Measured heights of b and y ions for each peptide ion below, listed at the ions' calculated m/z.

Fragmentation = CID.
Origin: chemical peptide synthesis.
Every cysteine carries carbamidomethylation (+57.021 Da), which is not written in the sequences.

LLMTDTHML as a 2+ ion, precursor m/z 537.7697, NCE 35
227.175 = 2012 <b2> / 251.128 = 75 <y4^2+> / 263.142 = 236 <y2> / 358.216 = 795 <b3> / 359.165 = 302 <y6^2+> /
400.201 = 392 <y3> / 424.686 = 1578 <y7^2+> / 459.264 = 999 <b4> / 472.222 = 9999 <b8^2+> / 481.228 = 2934 <y8^2+> /
501.249 = 1175 <y4> / 574.291 = 440 <b5> / 616.276 = 471 <y5> / 675.338 = 96 <b6> / 717.324 = 1761 <y6> /
812.397 = 355 <b7> / 848.364 = 5410 <y7> / 943.438 = 962 <b8> / 961.448 = 229 <y8>

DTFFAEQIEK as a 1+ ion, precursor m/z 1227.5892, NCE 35
364.150 = 296 <b3> / 389.239 = 436 <y3> / 511.219 = 1025 <b4> / 517.298 = 2529 <y4> / 582.256 = 2180 <b5> /
646.341 = 2350 <y5> / 711.298 = 4384 <b6> / 717.378 = 2763 <y6> / 839.357 = 4751 <b7> / 864.446 = 2925 <y7> /
952.441 = 6806 <b8> / 1011.515 = 2496 <y8> / 1081.484 = 2668 <b9> / 1112.562 = 9999 <y9>

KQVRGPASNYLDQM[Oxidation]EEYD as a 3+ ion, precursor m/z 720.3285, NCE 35
256.669 = 28 <b4^2+> / 257.161 = 31 <b2> / 285.180 = 15 <b5^2+> / 297.108 = 730 <y2> / 333.706 = 8 <b6^2+> /
356.229 = 43 <b3> / 369.224 = 102 <b7^2+> / 412.741 = 65 <b8^2+> / 426.151 = 107 <y3> / 469.762 = 257 <b9^2+> /
512.330 = 33 <b4> / 551.294 = 643 <b10^2+> / 555.193 = 115 <y4> / 569.352 = 206 <b5> / 607.836 = 2185 <b11^2+> /
665.349 = 828 <b12^2+> / 666.405 = 466 <b6> / 702.229 = 848 <y5> / 729.378 = 416 <b13^2+> / 737.442 = 31 <b7> /
802.896 = 1350 <b14^2+> / 824.474 = 22 <b8> / 830.287 = 201 <y6> / 867.417 = 1407 <b15^2+> / 902.378 = 67 <y15^2+> /
931.939 = 9999 <b16^2+> / 938.517 = 38 <b9> / 945.314 = 402 <y7> / 951.912 = 61 <y16^2+> / 1013.470 = 2263 <b17^2+> /
1058.398 = 220 <y8> / 1101.580 = 17 <b10> / 1214.664 = 14 <b11> / 1221.462 = 66 <y9> / 1329.691 = 27 <b12> /
1335.505 = 42 <y10> / 1422.537 = 14 <y11> / 1647.648 = 7 <y14>

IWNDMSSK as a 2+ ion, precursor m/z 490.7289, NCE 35
147.113 = 35 <y1> / 234.145 = 112 <y2> / 284.126 = 26 <y5^2+> / 300.171 = 3503 <b2> / 321.177 = 251 <y3> /
341.147 = 22 <y6^2+> / 414.214 = 252 <b3> / 434.187 = 429 <y7^2+> / 452.217 = 475 <y4> / 529.241 = 350 <b4> /
567.244 = 617 <y5> / 660.281 = 126 <b5> / 681.287 = 9999 <y6> / 747.313 = 82 <b6> / 834.345 = 54 <b7> /
867.367 = 1874 <y7>

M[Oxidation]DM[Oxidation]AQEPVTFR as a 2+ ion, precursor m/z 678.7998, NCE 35
263.070 = 459 <b2> / 310.182 = 69 <y5^2+> / 322.187 = 1137 <y2> / 410.105 = 1236 <b3> / 423.235 = 3098 <y3> /
481.142 = 1189 <b4> / 522.303 = 315 <y4> / 547.769 = 410 <y9^2+> / 605.282 = 31 <y10^2+> / 609.201 = 2082 <b5> /
619.356 = 9999 <y5> / 738.243 = 4108 <b6> / 748.399 = 4257 <y6> / 835.296 = 76 <b7> / 876.457 = 2795 <y7> /
934.365 = 1898 <b8> / 947.495 = 2119 <y8> / 1035.412 = 871 <b9> / 1094.530 = 647 <y9> / 1182.481 = 982 <b10> /
1209.557 = 131 <y10>

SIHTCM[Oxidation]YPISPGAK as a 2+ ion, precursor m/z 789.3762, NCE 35
338.182 = 910 <b3> / 372.224 = 2204 <y4> / 439.230 = 904 <b4> / 455.183 = 143 <b7^2+> / 459.256 = 1560 <y5> /
490.250 = 376 <y9^2+> / 503.710 = 300 <b8^2+> / 560.252 = 357 <b9^2+> / 570.265 = 85 <y10^2+> / 572.340 = 681 <y6> /
599.261 = 524 <b5> / 620.789 = 258 <y11^2+> / 652.294 = 23 <b11^2+> / 669.393 = 2573 <y7> / 680.805 = 2793 <b12^2+> /
689.318 = 9999 <y12^2+> / 716.323 = 714 <b13^2+> / 746.296 = 1588 <b6> / 832.456 = 1251 <y8> / 909.359 = 1568 <b7> /
979.492 = 896 <y9> / 1006.412 = 279 <b8> / 1119.496 = 1793 <b9> / 1139.522 = 965 <y10> / 1206.528 = 1420 <b10> /
1240.570 = 1820 <y11> / 1303.581 = 204 <b11> / 1377.629 = 76 <y12> / 1431.640 = 707 <b13>

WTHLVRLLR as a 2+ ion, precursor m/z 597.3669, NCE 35
175.119 = 2483 <y1> / 269.642 = 45 <b4^2+> / 279.198 = 201 <y4^2+> / 288.134 = 1722 <b2> / 288.203 = 1722 <y2> /
319.176 = 234 <b5^2+> / 385.274 = 597 <y6^2+> / 397.227 = 605 <b6^2+> / 401.287 = 2107 <y3> / 425.193 = 2773 <b3> /
453.769 = 9203 <b7^2+> / 453.803 = 9203 <y7^2+> / 504.327 = 2462 <y8^2+> / 510.311 = 2673 <b8^2+> / 538.277 = 1608 <b4> /
637.346 = 881 <b5> / 656.457 = 1616 <y5> / 769.541 = 1470 <y6> / 793.447 = 2038 <b6> / 906.531 = 2182 <b7> /
906.600 = 2182 <y7> / 1007.647 = 196 <y8> / 1019.615 = 9999 <b8>

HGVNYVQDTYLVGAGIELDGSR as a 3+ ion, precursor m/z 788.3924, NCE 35
286.135 = 204 <b5^2+> / 294.156 = 148 <b3> / 319.172 = 1197 <y3> / 338.667 = 380 <y6^2+> / 395.209 = 253 <y7^2+> /
408.199 = 240 <b4> / 434.199 = 1323 <y4> / 457.212 = 123 <b8^2+> / 459.238 = 393 <y9^2+> / 507.736 = 456 <b9^2+> /
537.283 = 209 <y11^2+> / 547.283 = 2614 <y5> / 571.262 = 1114 <b5> / 589.267 = 2278 <b10^2+> / 645.809 = 4123 <b11^2+> /
670.331 = 1188 <b6> / 675.357 = 2636 <y13^2+> / 676.326 = 2541 <y6> / 695.344 = 6430 <b12^2+> / 723.854 = 4821 <b13^2+> /
725.880 = 1083 <y14^2+> / 759.373 = 9999 <b14^2+> / 798.389 = 415 <b7> / 844.426 = 3469 <b16^2+> / 846.432 = 6279 <y8> /
847.423 = 962 <y16^2+> / 908.947 = 2627 <b17^2+> / 913.416 = 901 <b8> / 917.469 = 1814 <y9> / 965.489 = 4277 <b18^2+> /
974.490 = 3794 <y10> / 978.489 = 404 <y18^2+> / 1014.464 = 443 <b9> / 1035.510 = 489 <y19^2+> / 1051.513 = 1559 <b20^2+> /
1073.559 = 1022 <y11> / 1095.029 = 1512 <b21^2+> / 1113.556 = 1021 <y21^2+> / 1177.527 = 981 <b10> / 1186.643 = 523 <y12> /
1290.611 = 738 <b11> / 1349.706 = 565 <y13> / 1389.680 = 1272 <b12> / 1446.701 = 357 <b13> / 1574.760 = 153 <b15>

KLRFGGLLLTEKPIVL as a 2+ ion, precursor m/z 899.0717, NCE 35
344.254 = 24 <y3> / 398.287 = 153 <b3> / 441.307 = 788 <y4> / 443.287 = 51 <b8^2+> / 499.829 = 76 <b9^2+> /
513.334 = 58 <y9^2+> / 545.356 = 60 <b4> / 550.353 = 123 <b10^2+> / 569.402 = 604 <y5> / 598.387 = 72 <y11^2+> /
602.377 = 106 <b5> / 614.874 = 226 <b11^2+> / 659.399 = 104 <b6> / 678.922 = 1081 <b12^2+> / 698.445 = 206 <y6> /
700.432 = 48 <y13^2+> / 727.448 = 587 <b13^2+> / 772.483 = 454 <b7> / 778.482 = 266 <y14^2+> / 783.990 = 3530 <b14^2+> /
799.492 = 424 <y7> / 833.524 = 9999 <b15^2+> / 835.024 = 594 <y15^2+> / 885.567 = 666 <b8> / 912.576 = 83 <y8> /
998.651 = 1570 <b9> / 1025.661 = 161 <y9> / 1099.699 = 384 <b10> / 1138.745 = 27 <y10> / 1195.766 = 30 <y11> /
1228.741 = 1625 <b11> / 1252.787 = 50 <y12> / 1356.836 = 3745 <b12> / 1399.856 = 113 <y13> / 1453.889 = 19 <b13> /
1555.957 = 17 <y14> / 1566.973 = 12 <b14> / 1669.041 = 21 <y15>

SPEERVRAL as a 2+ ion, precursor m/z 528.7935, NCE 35
185.092 = 409 <b2> / 203.139 = 306 <y2> / 300.143 = 24 <b5^2+> / 307.708 = 2939 <y5^2+> / 314.135 = 474 <b3> /
349.677 = 36 <b6^2+> / 359.240 = 699 <y3> / 372.230 = 9999 <y6^2+> / 427.728 = 4553 <b7^2+> / 436.751 = 3037 <y7^2+> /
443.177 = 445 <b4> / 458.309 = 1518 <y4> / 463.246 = 3662 <b8^2+> / 485.277 = 1560 <y8^2+> / 599.278 = 953 <b5> /
614.410 = 671 <y5> / 698.347 = 419 <b6> / 743.452 = 153 <y6> / 854.448 = 44 <b7> / 872.495 = 67 <y7> /
925.485 = 101 <b8> / 969.548 = 4 <y8>

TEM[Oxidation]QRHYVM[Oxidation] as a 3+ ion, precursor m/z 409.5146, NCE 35
166.053 = 2778 <y1> / 231.098 = 5146 <b2> / 265.122 = 166 <y2> / 331.650 = 4589 <b5^2+> / 378.133 = 750 <b3> /
425.205 = 163 <y6^2+> / 428.185 = 1570 <y3> / 481.711 = 3105 <b7^2+> / 498.723 = 9999 <y7^2+> / 531.245 = 9809 <b8^2+> /
563.244 = 3198 <y8^2+> / 662.293 = 150 <b5> / 721.345 = 112 <y5> / 799.352 = 76 <b6>